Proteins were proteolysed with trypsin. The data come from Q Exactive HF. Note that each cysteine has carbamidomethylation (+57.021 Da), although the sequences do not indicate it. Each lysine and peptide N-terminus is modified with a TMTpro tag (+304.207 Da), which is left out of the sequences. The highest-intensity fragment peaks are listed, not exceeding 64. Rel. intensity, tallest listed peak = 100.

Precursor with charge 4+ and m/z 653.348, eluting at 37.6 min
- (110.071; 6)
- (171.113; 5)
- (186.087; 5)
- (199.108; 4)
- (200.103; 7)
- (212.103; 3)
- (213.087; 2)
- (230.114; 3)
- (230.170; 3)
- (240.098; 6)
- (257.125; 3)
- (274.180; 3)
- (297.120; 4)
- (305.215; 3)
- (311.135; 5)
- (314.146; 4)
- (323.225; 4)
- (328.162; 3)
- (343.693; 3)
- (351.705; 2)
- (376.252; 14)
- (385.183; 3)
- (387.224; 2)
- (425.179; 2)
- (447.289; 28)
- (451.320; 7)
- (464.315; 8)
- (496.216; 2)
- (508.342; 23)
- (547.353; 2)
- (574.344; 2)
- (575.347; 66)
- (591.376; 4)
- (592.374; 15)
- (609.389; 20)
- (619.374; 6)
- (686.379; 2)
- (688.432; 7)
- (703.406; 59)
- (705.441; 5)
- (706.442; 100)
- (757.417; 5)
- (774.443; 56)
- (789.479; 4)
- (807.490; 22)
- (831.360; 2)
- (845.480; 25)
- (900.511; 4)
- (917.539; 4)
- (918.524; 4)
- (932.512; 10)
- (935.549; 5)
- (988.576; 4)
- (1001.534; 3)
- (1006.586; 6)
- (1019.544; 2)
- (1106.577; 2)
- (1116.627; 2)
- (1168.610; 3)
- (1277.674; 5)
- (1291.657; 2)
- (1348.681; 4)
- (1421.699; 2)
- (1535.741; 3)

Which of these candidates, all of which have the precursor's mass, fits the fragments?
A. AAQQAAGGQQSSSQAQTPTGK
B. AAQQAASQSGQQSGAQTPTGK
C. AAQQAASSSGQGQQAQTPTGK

AAQQAASSSGQGQQAQTPTGK, listed as C.

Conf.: almost certain
Fragment matches: [(171.11, "int(TP-CO)"), (186.09, "int(GQ)"), (199.11, "int(TP)"), (200.10, "int(AQ)"), (212.10, "int(QT-H2O)"), (230.11, "int(QT)"), (257.13, "int(QQ)"), (305.22, "cleaved tag"), (314.15, "int(QGQ)"), (328.16, "int(AQQ)"), (376.25, "b1"), (385.18, "int(GQQA)"), (447.29, "b2"), (451.32, "y1"), (508.34, "y2"), (547.35, "a3"), (575.35, "b3"), (591.38, "y3-H2O"), (609.39, "y3"), (686.38, "b4-NH3"), (688.43, "y4-H2O"), (703.41, "b4"), (706.44, "y4"), (757.42, "b5-NH3"), (774.44, "b5"), (789.48, "y5-H2O"), (807.49, "y5"), (845.48, "b6"), (917.54, "y6-H2O"), (918.52, "y6-NH3"), (932.51, "b7"), (935.55, "y6"), (988.58, "y7-H2O"), (1001.53, "b8-H2O"), (1006.59, "y7"), (1019.54, "b8"), (1106.58, "b9"), (1116.63, "y8-H2O"), (1291.66, "b11"), (1348.68, "b12")]